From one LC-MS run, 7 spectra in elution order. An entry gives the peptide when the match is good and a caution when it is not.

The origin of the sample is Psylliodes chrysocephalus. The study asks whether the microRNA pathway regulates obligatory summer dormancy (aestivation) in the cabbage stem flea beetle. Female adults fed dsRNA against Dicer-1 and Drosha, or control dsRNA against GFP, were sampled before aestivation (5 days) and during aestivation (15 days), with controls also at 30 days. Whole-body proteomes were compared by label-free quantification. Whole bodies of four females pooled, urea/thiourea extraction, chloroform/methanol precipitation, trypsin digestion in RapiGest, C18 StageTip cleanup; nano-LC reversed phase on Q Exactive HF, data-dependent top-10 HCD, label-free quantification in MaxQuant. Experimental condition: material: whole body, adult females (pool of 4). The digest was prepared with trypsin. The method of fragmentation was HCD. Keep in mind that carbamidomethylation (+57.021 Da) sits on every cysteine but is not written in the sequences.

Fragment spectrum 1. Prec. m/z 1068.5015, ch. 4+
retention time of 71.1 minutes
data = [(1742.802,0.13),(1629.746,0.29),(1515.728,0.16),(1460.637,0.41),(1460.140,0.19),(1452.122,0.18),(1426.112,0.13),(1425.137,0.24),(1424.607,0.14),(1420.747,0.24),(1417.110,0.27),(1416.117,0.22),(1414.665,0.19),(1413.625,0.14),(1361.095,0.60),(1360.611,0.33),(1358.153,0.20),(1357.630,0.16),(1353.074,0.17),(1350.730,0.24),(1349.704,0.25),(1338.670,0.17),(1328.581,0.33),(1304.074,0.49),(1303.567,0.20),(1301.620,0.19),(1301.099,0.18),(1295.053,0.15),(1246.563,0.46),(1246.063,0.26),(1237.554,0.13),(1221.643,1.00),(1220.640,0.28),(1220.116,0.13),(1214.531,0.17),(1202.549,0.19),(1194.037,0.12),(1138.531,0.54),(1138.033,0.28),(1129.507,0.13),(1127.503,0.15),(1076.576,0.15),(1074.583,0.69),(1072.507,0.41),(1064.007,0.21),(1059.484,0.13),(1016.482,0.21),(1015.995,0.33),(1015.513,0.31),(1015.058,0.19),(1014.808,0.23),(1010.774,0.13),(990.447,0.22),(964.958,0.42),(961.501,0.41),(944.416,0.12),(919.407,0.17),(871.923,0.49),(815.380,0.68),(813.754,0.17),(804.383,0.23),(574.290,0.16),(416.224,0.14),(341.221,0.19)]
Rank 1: LKLESGGEFLFQAQN[+0.9840]DSEMNTWISTINSHADTESAGPSR via the M+2 peak (about even); LKLESGGEFLFQAQNDSEMNTWISTINSHADTESAGPSR via the M+3 peak (about even); LKLESGGEFLFQAQ[+0.9840]NDSEMNTWISTINSHADTESAGPSR via the M+2 peak (less likely)
Matched peaks (first sequence): [(416.224, "y4"), (574.290, "y6 +SA"), (804.383, "y8 +TE"), (919.407, "y9 +D"), (990.447, "y10 +A"), (1127.503, "y11 +H"), (1214.531, "y12 +S"), (1328.581, "y13 +N"), (1629.746, "y16 +STI"), (815.380, "y16 2+"), (1742.802, "y17 +I"), (871.923, "y17 2+"), (964.958, "y18 2+ +W"), (1072.507, "y20 2+ +NT"), (1138.033, "y21 2+ +M"), (1202.549, "y22 2+ +E"), (1246.063, "y23 2+ +S"), (1303.567, "y24 2+ +D"), (1361.095, "y25 2+ +N[+0.9840]"), (1425.137, "y26 2+ +Q"), (1460.637, "y27 2+ +A"), (961.501, "b9"), (1074.583, "b10 +L"), (1221.643, "b11 +F"), (1349.704, "b12 +Q"), (1420.747, "b13 +A"), (1414.665, "b25 2+"), (1064.007, "y20-NH3 2+"), (1129.507, "y21-NH3 2+"), (1194.037, "y22-NH3 2+"), (1237.554, "y23-NH3 2+"), (1295.053, "y24-NH3 2+"), (1416.117, "y26-H2O 2+"), (1452.122, "y27-NH3 2+"), (1138.531, "y21 2+ M+1"), (1246.563, "y23 2+ M+1"), (1304.074, "y24 2+ M+1")]

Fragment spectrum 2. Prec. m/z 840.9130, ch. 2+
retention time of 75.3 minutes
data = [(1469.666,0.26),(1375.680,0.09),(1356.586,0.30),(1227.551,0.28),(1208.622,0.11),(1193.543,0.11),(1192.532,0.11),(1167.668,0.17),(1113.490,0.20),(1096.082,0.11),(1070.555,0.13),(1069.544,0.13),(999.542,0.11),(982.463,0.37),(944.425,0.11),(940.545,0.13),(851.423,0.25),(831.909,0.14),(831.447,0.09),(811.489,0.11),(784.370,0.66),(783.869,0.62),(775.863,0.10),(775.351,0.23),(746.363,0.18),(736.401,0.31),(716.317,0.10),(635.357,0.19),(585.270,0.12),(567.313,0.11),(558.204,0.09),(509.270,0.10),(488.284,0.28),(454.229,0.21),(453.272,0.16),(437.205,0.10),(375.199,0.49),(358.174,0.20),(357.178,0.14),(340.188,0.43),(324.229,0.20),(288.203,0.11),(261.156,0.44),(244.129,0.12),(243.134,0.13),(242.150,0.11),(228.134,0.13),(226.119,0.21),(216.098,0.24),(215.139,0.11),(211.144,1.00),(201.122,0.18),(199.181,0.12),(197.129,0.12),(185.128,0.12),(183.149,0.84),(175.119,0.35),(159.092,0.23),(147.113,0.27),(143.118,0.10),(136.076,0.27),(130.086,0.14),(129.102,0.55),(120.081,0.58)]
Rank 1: IPLENMMDTFLNNK via the M+1 peak (almost certain)
Monoisotopic mass: 1678.8059 Da; Backbone bonds with an ion: 13 of 13; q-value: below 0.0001
Matched peaks: [(147.113, "y1 +K"), (261.156, "y2 +N"), (375.199, "y3 +N"), (488.284, "y4 +L"), (635.357, "y5 +F"), (736.401, "y6 +T"), (851.423, "y7 +D"), (982.463, "y8 +M"), (1113.490, "y9 +M"), (1227.551, "y10 +N"), (1356.586, "y11 +E"), (1469.666, "y12 +L"), (783.869, "y13 2+ +P"), (211.144, "b2 +IP"), (324.229, "b3 +L"), (453.272, "b4 +E"), (567.313, "b5 +N"), (944.425, "b8 +MMD"), (1192.532, "b10 +TF"), (129.102, "y1-H2O"), (130.086, "y1-NH3"), (244.129, "y2-NH3"), (358.174, "y3-NH3"), (775.351, "y13-NH3 2+"), (183.149, "a2"), (831.909, "parent-NH3 2+"), (215.139, "LE-CO internal"), (228.134, "LN internal"), (243.134, "LE internal"), (340.188, "PLE internal"), (357.178, "LEN internal"), (454.229, "PLEN internal"), (585.270, "PLENM internal"), (120.081, "imm. F"), (784.370, "y13 2+ M+1"), (1193.543, "b10 M+1")]

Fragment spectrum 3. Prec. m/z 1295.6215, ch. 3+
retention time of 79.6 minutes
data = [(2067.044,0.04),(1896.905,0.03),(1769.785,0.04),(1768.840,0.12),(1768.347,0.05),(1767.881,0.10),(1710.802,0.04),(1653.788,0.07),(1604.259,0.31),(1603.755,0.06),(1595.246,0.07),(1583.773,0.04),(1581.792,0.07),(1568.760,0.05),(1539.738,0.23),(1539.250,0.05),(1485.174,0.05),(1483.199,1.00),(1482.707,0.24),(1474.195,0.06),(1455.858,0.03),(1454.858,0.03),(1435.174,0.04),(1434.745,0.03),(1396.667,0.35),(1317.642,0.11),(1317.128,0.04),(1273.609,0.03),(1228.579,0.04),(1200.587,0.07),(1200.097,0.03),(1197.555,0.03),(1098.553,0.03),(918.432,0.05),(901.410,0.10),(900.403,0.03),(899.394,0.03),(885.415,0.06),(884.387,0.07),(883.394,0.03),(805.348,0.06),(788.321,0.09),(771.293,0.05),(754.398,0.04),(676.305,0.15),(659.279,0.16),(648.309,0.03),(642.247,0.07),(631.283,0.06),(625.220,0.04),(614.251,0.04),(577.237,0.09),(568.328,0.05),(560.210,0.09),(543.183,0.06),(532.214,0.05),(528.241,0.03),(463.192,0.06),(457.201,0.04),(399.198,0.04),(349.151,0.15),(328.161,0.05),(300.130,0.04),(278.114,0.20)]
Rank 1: NYANNVELPAYSFGFEGLQ[+0.9840]WGKPATNQMGEFFVR via the M+2 peak (about even); NYANNVELPAYSFGFEGLQWGKPATNQMGEFFVR via the M+3 peak (about even)
Matched peaks (first sequence): [(568.328, "y4"), (754.398, "y6 +GE"), (885.415, "y7 +M"), (1228.579, "y10 +TNQ"), (1396.667, "y12 +PA"), (1581.792, "y14 +GK"), (1767.881, "y15 +W"), (1896.905, "y16 +Q[+0.9840]"), (2067.044, "y18 +GL"), (1200.587, "y21 2+ +GFE"), (1317.642, "y23 2+ +SF"), (1483.199, "y26 2+ +PAY"), (1539.738, "y27 2+ +L"), (1604.259, "y28 2+ +E"), (1653.788, "y29 2+ +V"), (1710.802, "y30 2+ +N"), (278.114, "b2 +NY"), (349.151, "b3 +A"), (463.192, "b4 +N"), (577.237, "b5 +N"), (676.305, "b6 +V"), (805.348, "b7 +E"), (918.432, "b8 +L"), (1474.195, "y26-H2O 2+"), (1595.246, "y28-H2O 2+"), (560.210, "b5-NH3"), (659.279, "b6-NH3"), (788.321, "b7-NH3"), (901.410, "b8-NH3"), (648.309, "a6"), (300.130, "ANN internal"), (328.161, "NNV internal"), (399.198, "ANNV internal"), (457.201, "NNVE internal")]

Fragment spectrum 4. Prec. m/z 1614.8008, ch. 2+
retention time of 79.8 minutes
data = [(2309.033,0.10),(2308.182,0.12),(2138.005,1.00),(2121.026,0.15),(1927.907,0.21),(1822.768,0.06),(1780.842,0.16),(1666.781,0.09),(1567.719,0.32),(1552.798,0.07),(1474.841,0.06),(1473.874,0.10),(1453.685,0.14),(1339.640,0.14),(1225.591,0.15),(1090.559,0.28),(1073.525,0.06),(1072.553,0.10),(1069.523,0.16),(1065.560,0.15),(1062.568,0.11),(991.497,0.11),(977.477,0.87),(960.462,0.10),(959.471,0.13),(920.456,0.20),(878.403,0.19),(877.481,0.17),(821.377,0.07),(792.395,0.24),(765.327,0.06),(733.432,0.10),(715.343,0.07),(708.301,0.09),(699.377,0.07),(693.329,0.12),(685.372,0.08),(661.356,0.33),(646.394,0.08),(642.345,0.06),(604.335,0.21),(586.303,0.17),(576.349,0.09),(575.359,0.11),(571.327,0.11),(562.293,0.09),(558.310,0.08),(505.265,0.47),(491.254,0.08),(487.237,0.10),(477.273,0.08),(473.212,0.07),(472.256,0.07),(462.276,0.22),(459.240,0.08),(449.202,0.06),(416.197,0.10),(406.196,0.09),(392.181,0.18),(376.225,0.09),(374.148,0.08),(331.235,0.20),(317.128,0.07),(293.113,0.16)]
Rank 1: VIYEVGMQGIPIFNVNNNCSTGSSALMLAK via the M+1 peak (almost certain)
Monoisotopic mass: 3226.5825 Da; Backbone bonds with an ion: 22 of 29; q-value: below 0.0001
Matched peaks: [(331.235, "y3 +LAK"), (462.276, "y4 +M"), (575.359, "y5 +L"), (646.394, "y6 +A"), (733.432, "y7 +S"), (877.481, "y9 +GS"), (1065.560, "y11 +ST"), (1225.591, "y12 +C"), (1339.640, "y13 +N"), (1453.685, "y14 +N"), (1567.719, "y15 +N"), (1666.781, "y16 +V"), (1780.842, "y17 +N"), (1927.907, "y18 +F"), (1069.523, "y20 2+ +PI"), (376.225, "b3 +VIY"), (505.265, "b4 +E"), (604.335, "b5 +V"), (661.356, "b6 +G"), (792.395, "b7 +M"), (920.456, "b8 +Q"), (977.477, "b9 +G"), (1090.559, "b10 +I"), (2121.026, "y20-NH3"), (959.471, "b9-H2O"), (960.462, "b9-NH3"), (1072.553, "b10-H2O"), (1073.525, "b10-NH3"), (477.273, "a4"), (1062.568, "a10"), (293.113, "YE internal"), (317.128, "GMQ internal"), (374.148, "GMQG internal"), (392.181, "YEV internal"), (406.196, "IYE internal"), (416.197, "VGMQ internal"), (449.202, "YEVG internal"), (472.256, "PIFN internal"), (571.327, "PIFNV internal"), (685.372, "PIFNVN internal")]

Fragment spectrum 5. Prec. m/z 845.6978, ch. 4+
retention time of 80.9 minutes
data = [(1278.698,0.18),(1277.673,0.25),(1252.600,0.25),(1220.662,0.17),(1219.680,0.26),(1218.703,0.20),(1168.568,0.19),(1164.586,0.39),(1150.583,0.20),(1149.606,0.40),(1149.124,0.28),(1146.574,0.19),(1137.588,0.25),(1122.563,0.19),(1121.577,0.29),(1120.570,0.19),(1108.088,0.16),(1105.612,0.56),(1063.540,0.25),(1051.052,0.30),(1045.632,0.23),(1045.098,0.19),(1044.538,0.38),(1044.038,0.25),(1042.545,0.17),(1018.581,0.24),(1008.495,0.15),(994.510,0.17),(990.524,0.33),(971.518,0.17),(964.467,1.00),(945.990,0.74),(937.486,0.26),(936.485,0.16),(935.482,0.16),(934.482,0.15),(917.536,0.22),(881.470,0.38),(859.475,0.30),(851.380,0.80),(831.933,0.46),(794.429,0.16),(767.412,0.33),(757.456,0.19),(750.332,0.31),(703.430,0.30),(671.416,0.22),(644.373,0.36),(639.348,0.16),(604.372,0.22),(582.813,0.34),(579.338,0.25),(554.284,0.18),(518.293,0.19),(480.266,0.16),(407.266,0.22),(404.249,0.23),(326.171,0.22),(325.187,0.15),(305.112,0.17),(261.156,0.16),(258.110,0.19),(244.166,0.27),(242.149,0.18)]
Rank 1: RSHVVSQLQELQQEVEPILTVITDEEVMK via the M+2 peak (almost certain)
Monoisotopic mass: 3376.7548 Da; Backbone bonds with an ion: 17 of 28; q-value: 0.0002
Matched peaks: [(750.332, "y6"), (851.380, "y7 +T"), (964.467, "y8 +I"), (1063.540, "y9 +V"), (1164.586, "y10 +T"), (480.266, "b4"), (579.338, "b5 +V"), (794.429, "b7 +SQ"), (518.293, "b9 2+ +LQ"), (582.813, "b10 2+ +E"), (1277.673, "b11 +L"), (639.348, "b11 2+"), (767.412, "b13 2+ +QQ"), (831.933, "b14 2+ +E"), (881.470, "b15 2+ +V"), (945.990, "b16 2+ +E"), (994.510, "b17 2+ +P"), (1051.052, "b18 2+ +I"), (1146.574, "y10-H2O"), (937.486, "b16-NH3 2+"), (1042.545, "b18-NH3 2+"), (1149.124, "b20-H2O 2+"), (1149.606, "b20-NH3 2+"), (242.149, "QL internal"), (258.110, "QE internal"), (326.171, "VEP internal")]

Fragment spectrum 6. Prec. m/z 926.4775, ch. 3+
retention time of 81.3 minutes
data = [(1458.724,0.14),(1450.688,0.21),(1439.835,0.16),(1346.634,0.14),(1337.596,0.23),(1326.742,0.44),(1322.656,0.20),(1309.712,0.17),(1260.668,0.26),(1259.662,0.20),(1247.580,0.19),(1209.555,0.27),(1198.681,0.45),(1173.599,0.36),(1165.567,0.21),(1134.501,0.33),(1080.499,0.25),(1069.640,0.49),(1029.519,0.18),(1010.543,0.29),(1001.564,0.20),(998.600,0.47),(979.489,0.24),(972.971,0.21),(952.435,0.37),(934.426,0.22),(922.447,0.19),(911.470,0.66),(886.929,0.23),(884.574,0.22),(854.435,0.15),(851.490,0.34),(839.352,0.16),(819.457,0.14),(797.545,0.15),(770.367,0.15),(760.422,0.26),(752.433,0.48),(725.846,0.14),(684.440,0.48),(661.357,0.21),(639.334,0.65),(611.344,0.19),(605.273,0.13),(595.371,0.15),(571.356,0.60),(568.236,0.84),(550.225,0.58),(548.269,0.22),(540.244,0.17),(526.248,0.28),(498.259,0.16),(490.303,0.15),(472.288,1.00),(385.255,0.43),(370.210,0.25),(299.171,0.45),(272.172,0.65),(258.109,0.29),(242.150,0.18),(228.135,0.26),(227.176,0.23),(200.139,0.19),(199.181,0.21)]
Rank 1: HDDSLPSSIQEQLQEANSLLVSLPR via the M+1 peak (almost certain)
Monoisotopic mass: 2775.4039 Da; Backbone bonds with an ion: 15 of 24; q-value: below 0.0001
Matched peaks: [(272.172, "y2 +PR"), (385.255, "y3 +L"), (472.288, "y4 +S"), (571.356, "y5 +V"), (684.440, "y6 +L"), (998.600, "y9 +NSL"), (1069.640, "y10 +A"), (1198.681, "y11 +E"), (1326.742, "y12 +Q"), (1439.835, "y13 +L"), (568.236, "b5"), (839.352, "b8 +PSS"), (952.435, "b9 +I"), (1080.499, "b10 +Q"), (1209.555, "b11 +E"), (605.273, "b11 2+"), (1337.596, "b12 +Q"), (1450.688, "b13 +L"), (725.846, "b13 2+"), (228.135, "y4-NH3 2+"), (1309.712, "y12-NH3"), (550.225, "b5-H2O"), (934.426, "b9-H2O"), (540.244, "a5"), (199.181, "LL-CO internal"), (227.176, "LL internal"), (242.150, "IQ internal"), (258.109, "QE internal"), (370.210, "QLQ internal")]

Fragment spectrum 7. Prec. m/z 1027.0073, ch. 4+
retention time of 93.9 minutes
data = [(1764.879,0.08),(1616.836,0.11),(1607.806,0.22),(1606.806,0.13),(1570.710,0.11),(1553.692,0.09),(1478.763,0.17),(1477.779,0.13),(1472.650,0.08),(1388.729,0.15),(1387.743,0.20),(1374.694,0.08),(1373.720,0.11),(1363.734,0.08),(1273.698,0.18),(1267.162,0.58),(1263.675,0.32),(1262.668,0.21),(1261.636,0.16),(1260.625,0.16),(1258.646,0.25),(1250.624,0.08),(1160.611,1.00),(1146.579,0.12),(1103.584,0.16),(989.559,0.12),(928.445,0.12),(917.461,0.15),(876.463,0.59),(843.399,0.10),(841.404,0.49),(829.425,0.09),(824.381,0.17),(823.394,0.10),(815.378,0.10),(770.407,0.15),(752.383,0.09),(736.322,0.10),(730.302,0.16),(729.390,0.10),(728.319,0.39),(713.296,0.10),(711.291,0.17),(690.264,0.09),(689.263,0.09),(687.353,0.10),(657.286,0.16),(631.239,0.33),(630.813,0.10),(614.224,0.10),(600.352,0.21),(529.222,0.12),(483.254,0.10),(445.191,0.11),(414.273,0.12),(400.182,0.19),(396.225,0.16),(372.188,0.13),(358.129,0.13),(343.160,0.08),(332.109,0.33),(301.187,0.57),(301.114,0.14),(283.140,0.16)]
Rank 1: ADNVEQAISWNNEVPQGLSSSLFTQNIGNIFEWIGPK via the M+2 peak (about even); ADNVEQAISWN[+0.9840]NEVPQGLSSSLFTQNIGNIFEWIGPK via the M+1 peak (less likely); ADNVEQAISWNN[+0.9840]EVPQGLSSSLFTQNIGNIFEWIGPK via the M+1 peak (less likely)
Matched peaks (first sequence): [(301.187, "y3 +GPK"), (414.273, "y4 +I"), (600.352, "y5 +W"), (729.390, "y6 +E"), (876.463, "y7 +F"), (989.559, "y8 +I"), (1103.584, "y9 +N"), (1160.611, "y10 +G"), (1273.698, "y11 +I"), (1387.743, "y12 +N"), (1616.836, "y14 +TQ"), (1267.162, "y23 2+"), (301.114, "b3 +ADN"), (400.182, "b4 +V"), (529.222, "b5 +E"), (657.286, "b6 +Q"), (728.319, "b7 +A"), (841.404, "b8 +I"), (928.445, "b9 +S"), (1570.710, "b14"), (1258.646, "y23-NH3 2+"), (711.291, "b7-NH3"), (823.394, "b8-H2O"), (824.381, "b8-NH3"), (1553.692, "b14-NH3"), (372.188, "a4"), (283.140, "PQG internal"), (343.160, "NVE internal"), (396.225, "PQGL internal"), (483.254, "PQGLS internal")]